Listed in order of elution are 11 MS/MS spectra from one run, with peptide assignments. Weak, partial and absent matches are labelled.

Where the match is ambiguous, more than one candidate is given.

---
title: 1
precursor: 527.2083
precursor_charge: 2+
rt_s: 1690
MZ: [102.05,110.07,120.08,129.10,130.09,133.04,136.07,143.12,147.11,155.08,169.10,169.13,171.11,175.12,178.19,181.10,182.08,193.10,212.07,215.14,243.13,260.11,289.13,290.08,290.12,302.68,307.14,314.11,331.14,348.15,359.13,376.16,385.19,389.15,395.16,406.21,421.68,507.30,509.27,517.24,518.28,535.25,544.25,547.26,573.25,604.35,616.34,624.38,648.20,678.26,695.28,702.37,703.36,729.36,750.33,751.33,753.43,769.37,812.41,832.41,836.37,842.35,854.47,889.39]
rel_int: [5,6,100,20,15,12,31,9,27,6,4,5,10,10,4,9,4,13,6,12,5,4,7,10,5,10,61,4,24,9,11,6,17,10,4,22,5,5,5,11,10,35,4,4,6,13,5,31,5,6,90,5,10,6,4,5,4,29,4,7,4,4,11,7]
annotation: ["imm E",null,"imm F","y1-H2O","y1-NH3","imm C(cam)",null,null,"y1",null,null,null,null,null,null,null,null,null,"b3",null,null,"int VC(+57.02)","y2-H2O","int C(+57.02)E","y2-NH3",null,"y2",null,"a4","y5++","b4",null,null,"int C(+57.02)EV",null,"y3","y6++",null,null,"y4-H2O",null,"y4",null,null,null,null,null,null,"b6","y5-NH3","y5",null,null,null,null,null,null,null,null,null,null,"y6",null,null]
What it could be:
  D(-18.01)GGFC(+57.02)EVC(+57.02)K, probability 85%
  another sequence or form, probability 15%
Theoretical neutral mass: 1052.4056 Da
Bonds covered: 6 of 8
Species: Homo sapiens

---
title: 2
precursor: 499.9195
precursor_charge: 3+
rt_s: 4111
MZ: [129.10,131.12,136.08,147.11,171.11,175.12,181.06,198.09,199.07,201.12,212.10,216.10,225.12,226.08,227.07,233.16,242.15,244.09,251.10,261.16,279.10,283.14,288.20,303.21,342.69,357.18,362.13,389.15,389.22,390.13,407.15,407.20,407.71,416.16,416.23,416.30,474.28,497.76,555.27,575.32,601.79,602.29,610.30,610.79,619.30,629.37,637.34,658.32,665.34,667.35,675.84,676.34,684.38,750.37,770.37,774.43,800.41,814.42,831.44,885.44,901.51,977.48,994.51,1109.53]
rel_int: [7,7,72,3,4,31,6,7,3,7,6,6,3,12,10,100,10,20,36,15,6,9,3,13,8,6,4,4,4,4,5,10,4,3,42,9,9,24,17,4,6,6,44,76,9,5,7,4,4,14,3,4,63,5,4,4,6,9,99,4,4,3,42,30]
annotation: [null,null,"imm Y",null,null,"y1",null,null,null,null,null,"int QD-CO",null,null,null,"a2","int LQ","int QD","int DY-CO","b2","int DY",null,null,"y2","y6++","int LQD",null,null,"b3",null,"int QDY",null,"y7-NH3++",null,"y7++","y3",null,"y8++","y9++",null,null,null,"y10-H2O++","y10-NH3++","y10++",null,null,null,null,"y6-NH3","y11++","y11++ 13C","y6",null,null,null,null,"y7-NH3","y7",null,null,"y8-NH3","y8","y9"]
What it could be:
  FLQDYFD(-18.01)GNLKR, probability 85%
  another sequence or form, probability 15%
Theoretical neutral mass: 1496.7412 Da
Bonds covered: 9 of 11
Species: Homo sapiens

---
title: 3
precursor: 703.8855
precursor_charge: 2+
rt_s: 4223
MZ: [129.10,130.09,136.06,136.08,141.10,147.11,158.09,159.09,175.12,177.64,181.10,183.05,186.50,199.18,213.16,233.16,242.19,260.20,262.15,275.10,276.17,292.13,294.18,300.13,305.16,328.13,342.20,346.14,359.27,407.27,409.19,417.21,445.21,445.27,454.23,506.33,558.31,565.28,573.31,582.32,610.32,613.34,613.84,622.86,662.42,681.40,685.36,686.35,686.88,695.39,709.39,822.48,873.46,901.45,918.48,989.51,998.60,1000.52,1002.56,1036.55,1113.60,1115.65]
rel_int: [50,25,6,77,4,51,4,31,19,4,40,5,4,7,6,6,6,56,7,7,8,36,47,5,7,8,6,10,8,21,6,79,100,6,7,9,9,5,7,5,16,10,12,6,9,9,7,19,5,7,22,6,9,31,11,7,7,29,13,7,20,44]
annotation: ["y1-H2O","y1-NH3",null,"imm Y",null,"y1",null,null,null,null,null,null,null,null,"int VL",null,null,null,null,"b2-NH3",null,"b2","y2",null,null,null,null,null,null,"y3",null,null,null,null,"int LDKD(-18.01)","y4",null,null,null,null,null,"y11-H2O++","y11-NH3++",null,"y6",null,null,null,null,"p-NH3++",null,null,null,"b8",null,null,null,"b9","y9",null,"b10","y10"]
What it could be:
  YQLDKD(-18.01)GVVLFK, probability 45%
  YQLD(-18.01)KDGVVLFK, probability 45%
The fragments leave the site open.
Species: Homo sapiens

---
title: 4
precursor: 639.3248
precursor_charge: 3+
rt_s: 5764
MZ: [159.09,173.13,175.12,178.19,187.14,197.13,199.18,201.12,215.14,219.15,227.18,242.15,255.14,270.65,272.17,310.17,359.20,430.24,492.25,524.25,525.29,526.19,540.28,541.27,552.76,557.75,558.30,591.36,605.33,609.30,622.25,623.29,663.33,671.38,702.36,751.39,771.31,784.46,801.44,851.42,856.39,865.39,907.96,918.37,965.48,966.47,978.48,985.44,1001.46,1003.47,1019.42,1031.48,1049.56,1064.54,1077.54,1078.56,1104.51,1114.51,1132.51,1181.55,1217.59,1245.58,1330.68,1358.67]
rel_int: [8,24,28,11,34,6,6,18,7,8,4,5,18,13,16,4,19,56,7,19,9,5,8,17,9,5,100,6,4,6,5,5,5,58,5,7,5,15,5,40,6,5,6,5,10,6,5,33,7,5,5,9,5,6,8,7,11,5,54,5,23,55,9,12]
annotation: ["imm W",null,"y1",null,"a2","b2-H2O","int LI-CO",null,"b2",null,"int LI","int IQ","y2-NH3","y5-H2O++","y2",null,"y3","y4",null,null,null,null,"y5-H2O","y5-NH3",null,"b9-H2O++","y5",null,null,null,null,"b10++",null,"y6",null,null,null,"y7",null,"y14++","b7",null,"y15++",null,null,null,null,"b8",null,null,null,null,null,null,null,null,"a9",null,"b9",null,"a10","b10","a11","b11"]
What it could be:
  TLDSWRD(-18.01)EFLIQASPR, probability 40%
  TLD(-18.01)SWRDEFLIQASPR, probability 40%
  TLDS(-18.01)WRDEFLIQASPR, probability 10%
  another sequence or form, probability 10%
The fragments leave the site open.
Species: Homo sapiens

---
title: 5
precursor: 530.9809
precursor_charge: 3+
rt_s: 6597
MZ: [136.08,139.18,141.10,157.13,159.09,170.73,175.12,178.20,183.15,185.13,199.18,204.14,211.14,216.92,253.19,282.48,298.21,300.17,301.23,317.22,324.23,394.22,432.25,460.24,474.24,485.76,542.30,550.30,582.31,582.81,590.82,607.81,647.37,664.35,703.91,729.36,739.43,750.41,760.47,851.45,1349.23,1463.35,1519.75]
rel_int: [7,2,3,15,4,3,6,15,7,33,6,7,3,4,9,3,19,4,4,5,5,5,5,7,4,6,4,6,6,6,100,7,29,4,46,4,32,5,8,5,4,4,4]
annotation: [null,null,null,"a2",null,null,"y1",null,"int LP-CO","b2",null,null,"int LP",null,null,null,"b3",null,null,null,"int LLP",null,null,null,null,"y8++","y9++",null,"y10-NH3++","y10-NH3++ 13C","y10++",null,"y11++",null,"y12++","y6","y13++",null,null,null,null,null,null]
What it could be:
  IALLPLLQAETD(-18.01)RR, probability 60%
  IALLPLLQAET(-18.01)DRR, probability 25%
  IALLPLLQAE(-18.01)TDRR, probability 5%
The fragments leave the site open.
Species: Homo sapiens

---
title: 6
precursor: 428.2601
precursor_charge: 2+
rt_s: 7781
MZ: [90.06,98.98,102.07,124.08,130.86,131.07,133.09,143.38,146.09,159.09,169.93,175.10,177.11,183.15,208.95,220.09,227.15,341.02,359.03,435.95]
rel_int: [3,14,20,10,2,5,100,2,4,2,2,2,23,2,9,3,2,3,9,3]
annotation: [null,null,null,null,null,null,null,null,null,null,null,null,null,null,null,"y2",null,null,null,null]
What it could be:
  RIRPLNS, probability 25%
  another sequence or form, probability 75%

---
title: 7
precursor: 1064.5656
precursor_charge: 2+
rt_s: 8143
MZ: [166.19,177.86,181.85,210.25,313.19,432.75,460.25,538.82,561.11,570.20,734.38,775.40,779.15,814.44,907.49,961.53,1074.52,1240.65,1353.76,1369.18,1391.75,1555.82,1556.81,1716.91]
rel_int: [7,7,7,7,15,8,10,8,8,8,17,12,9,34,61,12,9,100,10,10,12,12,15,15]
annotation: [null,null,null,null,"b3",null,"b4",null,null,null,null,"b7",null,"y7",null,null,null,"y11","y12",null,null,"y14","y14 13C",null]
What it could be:
  IAQFLSDIPETVPLS(+27.99)TVNR, probability 25%
  IAQFLSDIPETVPLST(+27.99)VNR, probability 10%
  another sequence or form, probability 65%
The fragments leave the site open.

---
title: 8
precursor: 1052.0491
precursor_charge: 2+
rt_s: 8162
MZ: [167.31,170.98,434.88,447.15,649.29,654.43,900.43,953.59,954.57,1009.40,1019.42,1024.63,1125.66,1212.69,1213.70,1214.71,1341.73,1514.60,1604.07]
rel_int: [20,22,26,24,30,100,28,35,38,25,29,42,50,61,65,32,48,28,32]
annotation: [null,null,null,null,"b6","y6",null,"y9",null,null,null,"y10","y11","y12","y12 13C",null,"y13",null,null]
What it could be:
  ELSDFGLESTAGEIPVVAIR, probability 90%
Theoretical neutral mass: 2102.0895 Da
Bonds covered: 7 of 19
Species: Homo sapiens

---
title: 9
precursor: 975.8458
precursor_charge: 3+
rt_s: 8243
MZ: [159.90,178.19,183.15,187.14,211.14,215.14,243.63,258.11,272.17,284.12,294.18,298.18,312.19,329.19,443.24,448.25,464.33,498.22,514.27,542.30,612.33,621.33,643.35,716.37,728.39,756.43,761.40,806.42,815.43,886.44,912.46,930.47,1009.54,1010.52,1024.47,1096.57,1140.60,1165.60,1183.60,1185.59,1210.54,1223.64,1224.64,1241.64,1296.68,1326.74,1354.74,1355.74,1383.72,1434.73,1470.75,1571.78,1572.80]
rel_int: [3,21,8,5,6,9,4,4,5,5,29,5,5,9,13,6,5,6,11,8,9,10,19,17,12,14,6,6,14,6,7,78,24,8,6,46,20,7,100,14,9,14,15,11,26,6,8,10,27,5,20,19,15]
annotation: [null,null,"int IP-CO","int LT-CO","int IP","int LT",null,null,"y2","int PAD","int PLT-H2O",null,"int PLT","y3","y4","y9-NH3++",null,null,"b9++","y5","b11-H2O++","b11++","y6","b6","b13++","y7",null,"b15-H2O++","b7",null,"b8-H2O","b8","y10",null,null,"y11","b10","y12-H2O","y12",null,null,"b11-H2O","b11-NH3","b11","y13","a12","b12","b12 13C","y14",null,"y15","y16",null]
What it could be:
  YRIPADVDPLTITSSLSSD(-18.01)GVLTVNGPR, probability 85%
  another sequence or form, probability 15%
Theoretical neutral mass: 2924.5244 Da
Bonds covered: 19 of 27
Species: Homo sapiens

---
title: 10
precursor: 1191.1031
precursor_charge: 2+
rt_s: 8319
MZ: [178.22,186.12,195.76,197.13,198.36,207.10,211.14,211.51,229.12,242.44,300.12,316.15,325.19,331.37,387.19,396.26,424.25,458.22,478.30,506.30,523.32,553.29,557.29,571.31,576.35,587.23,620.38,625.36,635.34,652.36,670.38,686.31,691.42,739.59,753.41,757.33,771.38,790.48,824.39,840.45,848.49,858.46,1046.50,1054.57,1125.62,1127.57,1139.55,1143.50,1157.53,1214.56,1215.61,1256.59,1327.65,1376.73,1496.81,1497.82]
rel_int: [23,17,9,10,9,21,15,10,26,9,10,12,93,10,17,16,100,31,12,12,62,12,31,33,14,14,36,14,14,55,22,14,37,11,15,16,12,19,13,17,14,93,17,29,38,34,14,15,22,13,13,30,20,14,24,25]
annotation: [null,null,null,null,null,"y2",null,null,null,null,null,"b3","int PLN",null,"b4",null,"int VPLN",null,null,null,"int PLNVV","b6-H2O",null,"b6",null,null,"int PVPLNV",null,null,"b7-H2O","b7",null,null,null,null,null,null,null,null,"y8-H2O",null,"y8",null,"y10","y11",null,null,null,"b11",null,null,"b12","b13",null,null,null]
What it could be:
  LSDALAVEDDQVAPVPLNVVETS, probability 90%
Theoretical neutral mass: 2380.2010 Da
Bonds covered: 9 of 22
Species: Homo sapiens

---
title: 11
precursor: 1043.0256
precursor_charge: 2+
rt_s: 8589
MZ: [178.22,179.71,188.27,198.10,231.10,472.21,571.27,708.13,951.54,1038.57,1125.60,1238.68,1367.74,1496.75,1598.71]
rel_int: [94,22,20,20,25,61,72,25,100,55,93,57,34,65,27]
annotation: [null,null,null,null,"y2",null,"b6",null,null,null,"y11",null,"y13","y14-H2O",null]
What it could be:
  DPSTLGFLEAAVKISHTSPD, probability 60%
  another sequence or form, probability 40%

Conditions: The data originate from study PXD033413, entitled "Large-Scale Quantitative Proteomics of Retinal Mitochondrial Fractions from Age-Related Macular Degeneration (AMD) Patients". The sample was taken from Homo sapiens. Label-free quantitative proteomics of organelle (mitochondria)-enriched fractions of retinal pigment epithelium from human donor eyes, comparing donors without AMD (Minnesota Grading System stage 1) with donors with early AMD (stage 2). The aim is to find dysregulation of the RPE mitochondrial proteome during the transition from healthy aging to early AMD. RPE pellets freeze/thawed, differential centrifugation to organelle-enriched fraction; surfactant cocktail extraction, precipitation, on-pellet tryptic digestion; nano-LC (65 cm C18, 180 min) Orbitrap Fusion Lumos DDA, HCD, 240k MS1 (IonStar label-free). Experimental condition: material: retinal pigment epithelium, organelle-enriched fraction; clinical group: no AMD (Minnesota Grading System stage 1). Peptides were generated by digestion with trypsin. The mass spectrometer used for acquisition was Orbitrap Fusion Lumos.